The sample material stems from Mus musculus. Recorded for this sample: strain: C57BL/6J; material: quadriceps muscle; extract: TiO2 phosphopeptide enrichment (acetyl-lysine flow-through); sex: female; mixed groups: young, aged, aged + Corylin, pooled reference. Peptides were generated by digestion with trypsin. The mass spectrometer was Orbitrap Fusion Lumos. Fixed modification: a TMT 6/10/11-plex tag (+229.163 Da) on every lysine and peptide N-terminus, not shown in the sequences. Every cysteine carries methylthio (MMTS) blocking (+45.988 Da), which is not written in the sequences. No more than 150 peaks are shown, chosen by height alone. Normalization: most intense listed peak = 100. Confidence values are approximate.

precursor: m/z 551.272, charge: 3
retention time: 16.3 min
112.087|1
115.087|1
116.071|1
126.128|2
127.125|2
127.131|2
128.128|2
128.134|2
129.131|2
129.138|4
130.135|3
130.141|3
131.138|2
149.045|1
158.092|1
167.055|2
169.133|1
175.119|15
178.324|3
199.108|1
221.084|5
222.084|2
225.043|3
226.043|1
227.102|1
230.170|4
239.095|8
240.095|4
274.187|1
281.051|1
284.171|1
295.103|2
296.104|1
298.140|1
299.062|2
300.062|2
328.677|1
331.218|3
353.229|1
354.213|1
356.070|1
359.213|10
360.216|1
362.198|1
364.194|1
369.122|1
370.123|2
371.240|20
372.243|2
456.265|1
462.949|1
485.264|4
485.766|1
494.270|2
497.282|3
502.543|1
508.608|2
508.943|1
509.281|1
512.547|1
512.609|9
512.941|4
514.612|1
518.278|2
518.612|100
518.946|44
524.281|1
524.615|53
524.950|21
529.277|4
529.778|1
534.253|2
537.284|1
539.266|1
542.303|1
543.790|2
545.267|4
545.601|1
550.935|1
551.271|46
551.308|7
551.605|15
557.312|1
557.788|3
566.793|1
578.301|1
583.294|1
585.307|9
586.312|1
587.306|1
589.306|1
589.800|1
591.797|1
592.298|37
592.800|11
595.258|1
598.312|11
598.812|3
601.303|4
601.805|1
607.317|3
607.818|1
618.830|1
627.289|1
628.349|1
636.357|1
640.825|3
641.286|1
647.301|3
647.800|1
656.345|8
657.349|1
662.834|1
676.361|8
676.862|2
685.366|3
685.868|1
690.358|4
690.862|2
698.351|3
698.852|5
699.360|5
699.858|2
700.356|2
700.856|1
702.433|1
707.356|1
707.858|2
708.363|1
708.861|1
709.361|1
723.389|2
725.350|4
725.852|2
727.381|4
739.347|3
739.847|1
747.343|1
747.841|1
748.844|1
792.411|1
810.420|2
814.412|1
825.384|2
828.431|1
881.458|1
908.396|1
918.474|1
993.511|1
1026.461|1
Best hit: EPEAASSRGS(ph)PVR - very strong, 99%
Chemical formula: C62[13C]4H112N20[15N]O26P
Explained intensity: 64%
Bond coverage: 11 of 12
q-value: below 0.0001
Protein's organism: Mus musculus
What each peak is:
  518.612 parent-H3PO4^3+
  551.271 parent^3+
  518.946 parent-H3PO4^3+ 13C
  592.298 b10-H3PO4^2+
  371.240 y3
  551.605 parent^3+ 13C
  175.119 y1
  598.312 y12-H3PO4^2+
  592.800 b10-H3PO4^2+ 13C
  359.213 b1
  585.307 b3
  656.345 b4
  545.267 parent-H2O^3+
  485.264 y10-H3PO4^2+
  529.277 b8^2+
  690.358 b12-H3PO4^2+
  727.381 b5
  230.170 intact tag
  129.138 reporter ion
  739.347 b12^2+
  557.788 b9^2+
  497.282 y5-H3PO4
  647.301 y12^2+
  130.141 reporter ion
  130.135 reporter ion
  331.218 a1
  598.812 y12-H3PO4^2+ 13C
  640.825 b11-H3PO4^2+
  129.131 reporter ion
  131.138 reporter ion
  128.134 reporter ion
  128.128 reporter ion
  126.128 reporter ion
  127.131 reporter ion
  534.253 y10^2+
  127.125 reporter ion
  690.862 b12-H3PO4^2+ 13C
  372.243 y3 13C
  112.087 Imm-R-NH3
  814.412 b6
  158.092 y1-NH3
  641.286 b10^2+
  557.312 a3
  485.766 y10-H3PO4^2+ 13C
  545.601 parent-H2O^3+ 13C
  739.847 b12^2+ 13C
  353.229 y3-H2O
  647.800 y12^2+ 13C
  354.213 y3-NH3
  227.102 int. PE
  456.265 b2
  529.778 b8^2+ 13C
  595.258 y5
  628.349 a4
  657.349 b4 13C
  274.187 y2
  908.396 y8-NH3
  298.140 int. PEA
  586.312 b3 13C
  199.108 int. PE-CO
  360.216 b1 13C